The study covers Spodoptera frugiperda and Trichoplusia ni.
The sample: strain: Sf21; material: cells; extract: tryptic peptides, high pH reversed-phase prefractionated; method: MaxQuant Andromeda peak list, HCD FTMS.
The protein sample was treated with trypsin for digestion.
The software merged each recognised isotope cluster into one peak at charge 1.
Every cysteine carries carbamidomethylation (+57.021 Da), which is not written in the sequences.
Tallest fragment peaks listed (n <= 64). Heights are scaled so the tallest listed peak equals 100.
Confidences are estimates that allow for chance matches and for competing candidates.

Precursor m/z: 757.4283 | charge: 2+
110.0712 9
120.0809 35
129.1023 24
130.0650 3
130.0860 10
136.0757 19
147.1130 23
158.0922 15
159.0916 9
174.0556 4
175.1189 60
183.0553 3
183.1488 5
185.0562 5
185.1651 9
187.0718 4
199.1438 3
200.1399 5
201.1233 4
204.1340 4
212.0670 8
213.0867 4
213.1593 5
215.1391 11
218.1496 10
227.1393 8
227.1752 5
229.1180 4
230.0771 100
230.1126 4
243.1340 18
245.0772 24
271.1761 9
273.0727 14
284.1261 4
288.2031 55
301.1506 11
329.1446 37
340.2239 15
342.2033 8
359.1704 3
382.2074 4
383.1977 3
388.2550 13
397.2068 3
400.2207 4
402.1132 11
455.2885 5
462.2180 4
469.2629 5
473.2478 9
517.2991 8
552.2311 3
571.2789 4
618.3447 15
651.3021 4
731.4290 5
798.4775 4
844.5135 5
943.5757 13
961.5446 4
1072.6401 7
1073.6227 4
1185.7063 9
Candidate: DNVIEVLLTEGLAK (confidence 99%)
Formula: C67H116N16O23
Calculated mass: 1512.8399 Da
Precursor error: +1.4 ppm
Backbone bonds with an ion: 10 of 13
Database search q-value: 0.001
Termini: one end was not made by the enzyme
Stretches of unproven order: D1-N2, I4-E5, G11-L12
Ion assignments:
m/z 147.11: y(1)
m/z 218.15: y(2)
m/z 388.26: y(4)
m/z 517.30: y(5)
m/z 618.34: y(6)
m/z 731.43: y(7)
m/z 844.51: y(8)
m/z 943.58: y(9)
m/z 1185.71: y(11)
m/z 230.08: b(2)
m/z 329.14: b(3)
m/z 129.10: y(1)-H2O
m/z 130.09: y(1)-NH3
m/z 200.14: y(2)-H2O
m/z 201.12: y(2)-NH3
m/z 212.07: b(2)-H2O
m/z 301.15: a(3)
m/z 342.20: internal-VIE
m/z 455.29: internal-IEVL